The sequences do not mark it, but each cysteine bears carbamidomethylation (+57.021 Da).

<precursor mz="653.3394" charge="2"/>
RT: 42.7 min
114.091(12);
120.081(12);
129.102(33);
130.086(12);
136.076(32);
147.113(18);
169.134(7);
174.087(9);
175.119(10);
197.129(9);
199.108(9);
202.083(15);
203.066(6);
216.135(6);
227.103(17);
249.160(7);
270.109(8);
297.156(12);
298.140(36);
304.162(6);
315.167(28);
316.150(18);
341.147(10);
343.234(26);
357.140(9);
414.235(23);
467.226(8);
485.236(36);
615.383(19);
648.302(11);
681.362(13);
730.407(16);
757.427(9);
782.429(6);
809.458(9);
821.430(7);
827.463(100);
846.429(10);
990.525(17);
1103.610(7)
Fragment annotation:
y8 827.463
internal PDGSK 485.236
b3-H2O 298.140
y1-H2O 129.102
imm(Y) 136.076
y3 343.234
y8++ 414.235
y6 615.383
b3 316.150
y1 147.113
y9 990.525
y7 730.407
y1-NH3 130.086
internal PV 197.129
internal PDGS 357.140
y8-H2O 809.458
internal PDG 270.109
internal PV-CO 169.134
y10 1103.610
internal SK 216.135
b2 203.066
Ranked matches: {"N(deam)SLYPDGSKPVK": "99%"}
Precursor error: +2.3 ppm | Intensity explained: 68% | Protein's organism: Homo sapiens | Order not shown by the fragments: N1-S2, G7-K9, P10-V11

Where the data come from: The material is from Homo sapiens. Sample conditions: clinical group: histologically normal; time: adult; material: prostate; extract: SDS-PAGE gel protein fractionation; method: gel fractionation, LTQ Orbitrap Elite; fraction: 19. Fragmentation: HCD.